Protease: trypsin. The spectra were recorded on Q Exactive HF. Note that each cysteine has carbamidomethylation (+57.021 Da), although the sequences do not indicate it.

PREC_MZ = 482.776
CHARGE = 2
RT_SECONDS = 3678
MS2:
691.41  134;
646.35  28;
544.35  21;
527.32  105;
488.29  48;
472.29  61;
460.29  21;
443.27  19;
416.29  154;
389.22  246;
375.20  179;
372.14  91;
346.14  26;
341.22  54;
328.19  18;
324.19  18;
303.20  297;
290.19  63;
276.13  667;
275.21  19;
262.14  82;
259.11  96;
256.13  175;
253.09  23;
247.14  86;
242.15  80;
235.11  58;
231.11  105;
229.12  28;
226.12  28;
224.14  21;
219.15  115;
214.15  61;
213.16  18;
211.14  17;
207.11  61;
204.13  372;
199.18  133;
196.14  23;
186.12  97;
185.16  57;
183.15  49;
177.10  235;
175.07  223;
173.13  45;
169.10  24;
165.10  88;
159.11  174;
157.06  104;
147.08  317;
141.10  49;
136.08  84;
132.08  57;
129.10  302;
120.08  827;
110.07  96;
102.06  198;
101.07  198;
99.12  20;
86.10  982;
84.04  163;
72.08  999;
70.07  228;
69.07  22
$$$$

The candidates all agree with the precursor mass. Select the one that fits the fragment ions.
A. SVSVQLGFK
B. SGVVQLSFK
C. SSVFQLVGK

Final answer: C, SSVFQLVGK. Matches (b and y ions) = 1 for A, 0 for B and 6 for C.

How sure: 99%
Fragment ions: y2 = 204.13; y3 = 303.20; y4 = 416.29; y5 = 544.35; y6 = 691.41; b2 = 175.07; y1-18 = 129.10; y2-18 = 186.12; y5-17 = 527.32; b2-18 = 157.06; b3-18 = 256.13; a2 = 147.08; int. LV-28 = 185.16; int. LV = 213.16; int. QL-28 = 214.15; int. VF-28 = 219.15; int. QL = 242.15; int. VF = 247.14; int. FQ = 276.13; int. QLV = 341.22; int. VFQ = 375.20; int. FQL = 389.22; int. VFQL = 488.29; imm V = 72.08; imm Q-17 = 84.04; imm L/I = 86.10; imm Q = 101.07; imm F = 120.08